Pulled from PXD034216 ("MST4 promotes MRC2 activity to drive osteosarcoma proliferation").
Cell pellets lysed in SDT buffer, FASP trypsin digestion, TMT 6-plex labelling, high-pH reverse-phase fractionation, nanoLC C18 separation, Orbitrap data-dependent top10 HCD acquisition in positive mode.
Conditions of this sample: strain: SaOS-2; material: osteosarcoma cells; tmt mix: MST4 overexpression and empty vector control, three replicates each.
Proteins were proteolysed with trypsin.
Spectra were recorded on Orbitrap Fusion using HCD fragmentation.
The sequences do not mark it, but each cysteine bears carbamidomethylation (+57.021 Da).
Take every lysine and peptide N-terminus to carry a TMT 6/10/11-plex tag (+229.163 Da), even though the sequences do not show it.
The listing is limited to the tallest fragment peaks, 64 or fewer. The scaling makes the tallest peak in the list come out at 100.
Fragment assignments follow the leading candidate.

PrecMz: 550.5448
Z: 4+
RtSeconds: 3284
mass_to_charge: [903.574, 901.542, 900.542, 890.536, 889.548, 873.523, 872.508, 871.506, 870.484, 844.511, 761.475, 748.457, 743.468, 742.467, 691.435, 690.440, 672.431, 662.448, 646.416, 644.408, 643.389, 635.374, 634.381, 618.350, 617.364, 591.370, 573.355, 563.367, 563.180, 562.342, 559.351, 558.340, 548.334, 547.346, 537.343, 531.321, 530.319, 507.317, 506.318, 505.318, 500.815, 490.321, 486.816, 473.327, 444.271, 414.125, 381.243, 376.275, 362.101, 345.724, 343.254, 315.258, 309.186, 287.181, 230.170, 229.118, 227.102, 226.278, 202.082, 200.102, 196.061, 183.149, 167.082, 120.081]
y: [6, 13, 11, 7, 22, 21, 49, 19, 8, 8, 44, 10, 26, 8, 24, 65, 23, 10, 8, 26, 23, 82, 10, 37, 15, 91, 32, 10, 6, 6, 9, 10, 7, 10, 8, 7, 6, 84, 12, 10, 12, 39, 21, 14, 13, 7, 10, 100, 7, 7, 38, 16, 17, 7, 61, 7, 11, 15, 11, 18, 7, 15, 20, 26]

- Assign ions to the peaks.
  376.275 (y1 +K), 507.317 (y2 +M), 635.374 (y3 +Q), 748.457 (y4 +I), 343.254 (b1 +I), 490.321 (b2 +F), 591.370 (b3 +T), 690.440 (b4 +V), 761.475 (b5 +A), 617.364 (y3-H2O), 618.350 (y3-NH3), 573.355 (b3-H2O), 672.431 (b4-H2O), 743.468 (b5-H2O), 872.508 (b6-NH3), 315.258 (a1), 200.102 (int. AQ), 202.082 (int. NS), 362.101 (int. MDD), 120.081 (immonium F), 230.170 (cleaved tag)

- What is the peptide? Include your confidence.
  IFTVAQMDDNSIQMK
Confidence: 99%
Not ruled out: none close

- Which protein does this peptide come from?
  Solute carrier family 12 member 4 (SLC12A4, Q9UP95), residues 878 to 892 (not unique: other genes encoding it, 1).